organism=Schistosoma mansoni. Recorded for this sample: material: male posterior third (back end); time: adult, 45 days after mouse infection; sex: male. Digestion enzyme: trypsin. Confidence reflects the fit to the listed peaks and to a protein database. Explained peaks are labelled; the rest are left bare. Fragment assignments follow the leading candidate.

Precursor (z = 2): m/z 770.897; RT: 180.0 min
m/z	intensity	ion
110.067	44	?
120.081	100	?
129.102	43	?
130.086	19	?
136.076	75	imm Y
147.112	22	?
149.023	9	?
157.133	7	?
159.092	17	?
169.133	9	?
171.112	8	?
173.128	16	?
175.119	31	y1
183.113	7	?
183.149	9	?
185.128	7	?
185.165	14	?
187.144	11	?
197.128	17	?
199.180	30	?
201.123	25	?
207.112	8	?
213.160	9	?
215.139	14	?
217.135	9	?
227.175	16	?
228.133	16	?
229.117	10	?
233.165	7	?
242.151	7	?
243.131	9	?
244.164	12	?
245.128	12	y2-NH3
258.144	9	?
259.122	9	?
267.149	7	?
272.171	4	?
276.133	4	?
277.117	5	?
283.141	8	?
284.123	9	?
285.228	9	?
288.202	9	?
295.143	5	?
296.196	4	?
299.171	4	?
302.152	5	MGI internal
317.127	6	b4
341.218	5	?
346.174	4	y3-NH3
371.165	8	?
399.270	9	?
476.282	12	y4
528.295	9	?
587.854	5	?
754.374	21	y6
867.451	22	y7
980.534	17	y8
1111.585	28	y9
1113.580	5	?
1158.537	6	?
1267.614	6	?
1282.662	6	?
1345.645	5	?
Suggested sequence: GAMGIMLIYDITSR
Match confidence: very strong, 99%
Modified residues: none
Chemical formula: C67H113N17O20S2
Theoretical neutral mass: 1539.7789 Da
Share of listed intensity explained: 26%
Cleavages seen: 7 of 13
Source protein: Ras-related protein Rab-13 (Q26554)
Protein positions: 81-94
Taxon: Schistosoma mansoni
Order not shown by the fragments: G1-G4, Y9-D10, I11-S13